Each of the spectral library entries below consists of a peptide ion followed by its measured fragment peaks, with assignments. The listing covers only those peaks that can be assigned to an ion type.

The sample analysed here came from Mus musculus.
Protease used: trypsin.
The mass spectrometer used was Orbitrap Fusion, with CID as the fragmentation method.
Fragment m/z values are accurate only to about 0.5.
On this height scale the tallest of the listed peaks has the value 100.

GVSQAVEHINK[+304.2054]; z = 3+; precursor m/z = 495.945
408.25 ... 19% <y4 2+>
443.26 ... 20% <b5>
444.29 ... 52% <y9 3+>
451.38 ... 34% <y1>
472.82 ... 22% <y5 2+>
477.24 ... 21% <y10 3+>
490.00 ... 40% <p-H2O 3+>
522.35 ... 34% <y6 2+>
557.88 ... 38% <y7 2+>
565.37 ... 19% <y2>
621.87 ... 17% <y8 2+>
665.40 ... 100% <y9 2+>
Probability correct: 99%

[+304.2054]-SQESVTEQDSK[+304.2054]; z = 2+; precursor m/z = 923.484
538.31 ... 54% <y2>
621.41 ... 10% <a3>
649.30 ... 13% <b3>
708.32 ... 41% <a4>
736.25 ... 16% <b4>
781.56 ... 12% <y4>
817.36 ... 19% <b5-H2O>
835.53 ... 26% <b5>
910.38 ... 10% <y5>
914.58 ... 27% <p-H2O 2+>
1011.56 ... 22% <y6>
1012.53 ... 13% <y6 isotope>
1065.52 ... 12% <b7>
1110.64 ... 10% <y7>
1197.70 ... 9% <y8>
1308.64 ... 100% <b9>
Probability correct: 99%

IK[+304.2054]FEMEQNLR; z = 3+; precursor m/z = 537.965
288.20 ... 11% <y2>
347.30 ... 17% <b3 2+>
395.72 ... 20% <y6 2+>
402.28 ... 27% <y3>
411.79 ... 55% <b4 2+>
451.28 ... 13% <y7-H2O 2+>
460.26 ... 13% <y7 2+>
477.27 ... 26% <b5 2+>
524.76 ... 15% <y8-H2O 2+>
528.34 ... 21% <b2-H2O>
529.37 ... 81% <b2-NH3>
530.38 ... 63% <y4>
531.43 ... 23% <y4 isotope>
546.46 ... 54% <b2>
547.46 ... 13% <b2 isotope>
659.36 ... 62% <y5>
660.40 ... 21% <y5 isotope>
693.45 ... 18% <b3>
790.43 ... 100% <y6>
791.42 ... 44% <y6 isotope>
919.45 ... 17% <y7>
1066.56 ... 11% <y8>
Probability correct: 99%